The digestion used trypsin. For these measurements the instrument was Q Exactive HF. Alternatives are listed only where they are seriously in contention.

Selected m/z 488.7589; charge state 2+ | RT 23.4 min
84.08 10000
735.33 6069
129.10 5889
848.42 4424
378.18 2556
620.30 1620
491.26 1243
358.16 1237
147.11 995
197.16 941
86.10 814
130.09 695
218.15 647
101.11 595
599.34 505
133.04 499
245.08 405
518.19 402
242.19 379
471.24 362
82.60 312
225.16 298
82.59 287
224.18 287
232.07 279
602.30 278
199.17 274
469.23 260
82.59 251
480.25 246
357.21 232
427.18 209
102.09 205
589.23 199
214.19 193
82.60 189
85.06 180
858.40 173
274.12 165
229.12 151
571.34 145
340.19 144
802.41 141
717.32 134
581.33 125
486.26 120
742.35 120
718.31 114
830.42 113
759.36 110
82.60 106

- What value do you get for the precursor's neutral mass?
  The value is 975.503 Da, the product of (m/z − 1.00728) and 2.

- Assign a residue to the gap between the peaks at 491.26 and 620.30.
  The gap amounts to 129.04; the matching residue is glutamate (E) at residue mass 129.04.

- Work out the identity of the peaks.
  y1 +K = 147.11; y2 +A = 218.15; y3 +C(+57.02) = 378.18; y4 +I = 491.26; y5 +E = 620.30; y6 +D = 735.33; y7 +L = 848.42; b2 +KL = 242.19; b3 +D = 357.21; b4 +E = 486.26; b5 +I = 599.34; b6 +C(+57.02) = 759.36; y1-H2O = 129.10; y1-NH3 = 130.09; y5-H2O = 602.30; y6-H2O = 717.32; y6-NH3 = 718.31; b2-H2O = 224.18; b2-NH3 = 225.16; b3-NH3 = 340.19; b4-NH3 = 469.23; b5-H2O = 581.33; b6-NH3 = 742.35; a1 = 101.11; a2 = 214.19; a5 = 571.34; precursor-NH3(2+) = 480.25; int(LD) = 229.12; int(C(+57.02)A) = 232.07; int(DE) = 245.08; int(IC(+57.02)) = 274.12; int(LDE) = 358.16; int(LDEI) = 471.24; int(DEIC(+57.02)) = 518.19; Imm-K-NH3 = 84.08; Imm-L/I = 86.10; Imm-C(cam) = 133.04

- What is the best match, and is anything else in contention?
  KLDEIC(+57.02)AK - 99%